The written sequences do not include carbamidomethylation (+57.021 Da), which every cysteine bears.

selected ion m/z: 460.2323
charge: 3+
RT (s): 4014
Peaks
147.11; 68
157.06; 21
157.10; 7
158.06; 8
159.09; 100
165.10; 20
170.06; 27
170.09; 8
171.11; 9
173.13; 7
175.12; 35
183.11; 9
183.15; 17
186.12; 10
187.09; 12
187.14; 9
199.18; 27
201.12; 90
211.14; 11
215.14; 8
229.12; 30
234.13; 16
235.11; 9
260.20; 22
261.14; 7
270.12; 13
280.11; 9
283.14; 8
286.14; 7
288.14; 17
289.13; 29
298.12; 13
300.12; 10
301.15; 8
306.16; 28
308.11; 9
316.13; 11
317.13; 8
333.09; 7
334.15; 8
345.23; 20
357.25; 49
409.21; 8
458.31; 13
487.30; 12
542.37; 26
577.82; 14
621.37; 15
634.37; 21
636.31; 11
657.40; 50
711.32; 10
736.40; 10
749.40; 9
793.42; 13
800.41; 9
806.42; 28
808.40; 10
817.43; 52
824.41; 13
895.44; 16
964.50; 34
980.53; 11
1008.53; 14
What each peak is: y1 147.11 | W immonium 159.09 | internal-PI-28 183.15 | internal-GK 186.12 | a2 201.12 | internal-PI 211.14 | b2 229.12 | y2 260.20 | internal-FC-28 280.11 | internal-EW-28 288.14 | internal-EW-18 298.12 | internal-N(+0.98)GK 301.15 | internal-WF-28 306.16 | internal-FC 308.11 | internal-EW 316.13 | internal-CN(+0.98)G 333.09 | internal-WF 334.15 | y3 357.25 | y7(2+) 409.21 | y5 542.37 | y6 657.40 | y7 817.43 | y8 964.50
Matches:
  VEWFCN(+0.98)GKPIK	high
Monoisotopic mass: 1377.6751 Da
Mass error: -0.0 ppm
Bonds covered: 8 of 10
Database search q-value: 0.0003
From protein: KETTIN (Bmkettin, Q8T103)
Position in protein: 1345-1355
Taxon: Bombyx mori
Order not fixed by the main ion series: V1-E2, G7-K8

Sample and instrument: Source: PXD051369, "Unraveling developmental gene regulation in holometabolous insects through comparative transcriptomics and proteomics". Biological source: Bombyx mori. Sample conditions: material: whole animal; time: pupa, day 3 post-pupation; stage: pupa. The digestion used trypsin. Instrument: Orbitrap Exploris 480; fragmentation: HCD.